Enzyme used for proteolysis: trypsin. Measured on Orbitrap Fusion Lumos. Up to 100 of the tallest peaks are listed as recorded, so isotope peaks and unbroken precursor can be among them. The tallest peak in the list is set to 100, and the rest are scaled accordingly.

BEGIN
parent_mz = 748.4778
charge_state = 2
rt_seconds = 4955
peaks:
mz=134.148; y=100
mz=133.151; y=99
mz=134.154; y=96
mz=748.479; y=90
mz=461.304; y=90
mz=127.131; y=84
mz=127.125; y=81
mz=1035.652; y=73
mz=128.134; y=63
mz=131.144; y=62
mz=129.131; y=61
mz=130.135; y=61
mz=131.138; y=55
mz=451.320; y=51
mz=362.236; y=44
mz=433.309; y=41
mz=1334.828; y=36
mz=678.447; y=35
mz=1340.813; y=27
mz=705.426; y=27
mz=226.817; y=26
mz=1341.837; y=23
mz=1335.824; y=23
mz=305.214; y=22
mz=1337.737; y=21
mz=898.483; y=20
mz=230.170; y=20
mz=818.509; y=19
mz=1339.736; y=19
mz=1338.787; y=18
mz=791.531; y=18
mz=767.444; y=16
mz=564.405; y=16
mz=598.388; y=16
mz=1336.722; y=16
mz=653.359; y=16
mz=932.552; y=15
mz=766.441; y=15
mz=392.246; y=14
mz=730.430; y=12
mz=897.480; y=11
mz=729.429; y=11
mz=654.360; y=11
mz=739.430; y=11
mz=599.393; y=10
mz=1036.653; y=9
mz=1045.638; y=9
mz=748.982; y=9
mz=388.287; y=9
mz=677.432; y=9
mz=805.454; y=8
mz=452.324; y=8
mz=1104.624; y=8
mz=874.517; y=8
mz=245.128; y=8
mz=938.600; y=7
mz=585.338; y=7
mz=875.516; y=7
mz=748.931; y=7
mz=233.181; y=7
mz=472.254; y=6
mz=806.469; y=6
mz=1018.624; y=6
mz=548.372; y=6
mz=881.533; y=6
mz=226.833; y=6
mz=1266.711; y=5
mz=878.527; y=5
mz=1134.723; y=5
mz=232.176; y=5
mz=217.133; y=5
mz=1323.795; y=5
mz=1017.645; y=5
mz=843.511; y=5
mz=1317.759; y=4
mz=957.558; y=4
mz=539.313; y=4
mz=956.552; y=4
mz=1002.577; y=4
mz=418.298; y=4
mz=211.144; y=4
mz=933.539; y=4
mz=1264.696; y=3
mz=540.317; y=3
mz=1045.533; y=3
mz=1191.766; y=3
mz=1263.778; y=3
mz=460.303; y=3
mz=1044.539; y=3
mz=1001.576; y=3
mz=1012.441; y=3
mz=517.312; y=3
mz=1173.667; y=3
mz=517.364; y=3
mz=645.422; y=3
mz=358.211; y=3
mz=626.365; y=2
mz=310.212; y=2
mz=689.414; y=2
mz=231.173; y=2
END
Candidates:
1. [+304.2071]-GVPFINLK[+304.2071] | 99%
Mods: a TMTpro tag on the N-terminus and a TMTpro tag on K8
Mass error: -0.6 ppm
Matched intensity: 71%
Order taken from the database: none
Assignments:
* 134.148 = reporter
* 133.151 = reporter
* 134.154 = reporter
* 748.479 = precursor++
* 461.304 = b2+
* 127.131 = reporter
* 127.125 = reporter
* 1035.652 = y6+
* 128.134 = reporter
* 131.144 = reporter
* 129.131 = reporter
* 130.135 = reporter
* 131.138 = reporter
* 451.320 = y1+
* 362.236 = b1+
* 433.309 = a2+
* 678.447 = y3+
* 705.426 = b4+
* 305.214 = intact tag
* 818.509 = b5+
* 791.531 = y4+
* 564.405 = y2+
* 932.552 = b6+
* 1036.653 = y6+ 13C
* 1045.638 = b7+
* 748.982 = precursor++ 13C
* 677.432 = a4+
* 452.324 = y1+ 13C
* 245.128 = int. PF
* 938.600 = y5+
* 585.338 = int. PFINL
* 472.254 = int. PFIN
* 1018.624 = y6-NH3+
* 1134.723 = y7+
* 217.133 = int. PF-CO
* 1017.645 = a7+
* 358.211 = int. PFI
Another precursor seems to contribute: [+304.2071]-SFNLMFK[+304.2071] [z=2] - b2+ 539.313, y2+ 598.388, b3+ 653.359, y3+ 729.429, b4+ 766.441, b5+ 897.480, y5+ 956.552